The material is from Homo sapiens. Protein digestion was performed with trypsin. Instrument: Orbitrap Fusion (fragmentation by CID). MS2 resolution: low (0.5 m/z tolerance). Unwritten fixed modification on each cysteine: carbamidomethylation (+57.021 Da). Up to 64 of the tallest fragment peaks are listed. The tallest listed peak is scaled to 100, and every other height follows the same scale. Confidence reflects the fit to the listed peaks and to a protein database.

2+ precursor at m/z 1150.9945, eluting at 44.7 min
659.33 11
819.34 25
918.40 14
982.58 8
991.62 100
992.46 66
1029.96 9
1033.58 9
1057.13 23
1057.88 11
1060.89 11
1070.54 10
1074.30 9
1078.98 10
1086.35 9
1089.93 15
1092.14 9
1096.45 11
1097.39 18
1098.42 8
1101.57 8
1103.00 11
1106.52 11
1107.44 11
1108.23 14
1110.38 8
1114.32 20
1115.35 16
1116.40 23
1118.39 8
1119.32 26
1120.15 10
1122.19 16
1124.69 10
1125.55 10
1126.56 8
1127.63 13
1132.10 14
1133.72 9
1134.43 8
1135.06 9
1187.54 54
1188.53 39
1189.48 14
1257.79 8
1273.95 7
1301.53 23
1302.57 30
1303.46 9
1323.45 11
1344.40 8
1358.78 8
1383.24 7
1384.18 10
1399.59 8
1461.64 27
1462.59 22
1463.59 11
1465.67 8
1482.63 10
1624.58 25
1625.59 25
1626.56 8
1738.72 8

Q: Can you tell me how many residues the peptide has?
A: The peptide has 19 residues.

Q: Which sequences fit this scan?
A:
- STMPFLYCNPGDVCYYASR - 99%

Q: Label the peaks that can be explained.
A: 659.33 y5 or b6-H2O, 819.34 y6, 918.40 y7, 991.62 y16 2+, 1057.13 y17 2+, 1096.45 b9-H2O, 1097.39 b9-NH3, 1098.42 b9-NH3 M+1, 1114.32 b9, 1115.35 b9 M+1, 1187.54 y10, 1188.53 y10 M+1, 1301.53 y11, 1461.64 y12, 1462.59 y12 M+1, 1465.67 b13-NH3, 1482.63 b13, 1624.58 y13 or b14-H2O

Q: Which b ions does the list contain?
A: b9 and b13.

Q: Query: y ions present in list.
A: y6, y7, y10, y11, y12, y16 and y17.